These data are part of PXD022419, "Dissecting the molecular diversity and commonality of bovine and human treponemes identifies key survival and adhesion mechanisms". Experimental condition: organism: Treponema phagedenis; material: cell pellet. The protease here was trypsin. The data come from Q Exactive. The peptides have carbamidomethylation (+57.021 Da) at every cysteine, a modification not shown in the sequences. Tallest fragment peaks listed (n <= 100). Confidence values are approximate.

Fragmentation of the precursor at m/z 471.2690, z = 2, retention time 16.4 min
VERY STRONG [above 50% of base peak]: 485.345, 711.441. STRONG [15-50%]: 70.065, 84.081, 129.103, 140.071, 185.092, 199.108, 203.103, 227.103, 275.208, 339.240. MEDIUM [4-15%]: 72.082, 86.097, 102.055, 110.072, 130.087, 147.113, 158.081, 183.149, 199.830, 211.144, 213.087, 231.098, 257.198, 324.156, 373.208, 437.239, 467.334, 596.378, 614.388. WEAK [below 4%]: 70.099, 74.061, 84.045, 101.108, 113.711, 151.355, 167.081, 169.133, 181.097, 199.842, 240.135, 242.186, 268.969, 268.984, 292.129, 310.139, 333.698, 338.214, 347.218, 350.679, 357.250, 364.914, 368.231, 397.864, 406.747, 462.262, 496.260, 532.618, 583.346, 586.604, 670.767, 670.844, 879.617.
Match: ETPEPIKK, secure, 99%
Modifications: none
Chemical formula: C42H72N10O14
Monoisotopic mass: 940.5229 Da
Bonds covered: 6 of 7
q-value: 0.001
Order taken from the database: P5-I6
Annotation:
immonium P 70.065
immonium T 74.061
immonium E-H2O 84.045
immonium K-NH3 84.081
immonium L/I 86.097
immonium K 101.108
a1 102.055
y1-H2O 129.103
y1-NH3 130.087
y1 147.113
int. TP-H2O 181.097
int. PI-CO 183.149
int. TP 199.108
a2 203.103
int. PI 211.144
b2-H2O 213.087
int. PE 227.103
b2 231.098
int. IK 242.186
y2-H2O 257.198
y2 275.208
b3-H2O 310.139
int. PEP 324.156
int. PIK 339.240
y6-H2O++ 347.218
y7++ 406.747
int. PEPI 437.239
prec-H2O++ 462.262
y4-H2O 467.334
y4 485.345
y5-H2O 596.378
y5 614.388
y6 711.441